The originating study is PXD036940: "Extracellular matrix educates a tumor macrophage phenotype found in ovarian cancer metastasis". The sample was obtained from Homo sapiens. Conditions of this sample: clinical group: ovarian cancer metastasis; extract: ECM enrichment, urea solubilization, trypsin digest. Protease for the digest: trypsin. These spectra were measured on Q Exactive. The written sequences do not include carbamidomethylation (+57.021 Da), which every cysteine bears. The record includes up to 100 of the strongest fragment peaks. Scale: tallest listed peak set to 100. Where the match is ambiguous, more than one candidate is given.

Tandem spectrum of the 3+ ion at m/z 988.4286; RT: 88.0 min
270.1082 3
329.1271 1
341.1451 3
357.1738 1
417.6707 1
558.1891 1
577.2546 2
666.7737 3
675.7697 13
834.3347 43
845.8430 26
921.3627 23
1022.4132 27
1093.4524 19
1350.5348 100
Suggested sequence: SLTDINELVCGAPGDAPCATSPCGGAGCR (strong)
Calculated monoisotopic mass: 2962.2678 Da
Precursor error: -1.3 ppm
Bonds covered: 7 of 28
From protein: Laminin subunit beta-2 (LAMB2, P55268)
Measured neutral mass: 2962.264 Da
Matched peaks:
270.1082,int PGD
329.1271,int APC
341.1451,int APGD
357.1738,int INE
417.6707,y8^2+
577.2546,y6
675.7697,y13^2+
834.3347,y8
845.8430,y17^2+
921.3627,y9
1022.4132,y10
1093.4524,y11
1350.5348,y13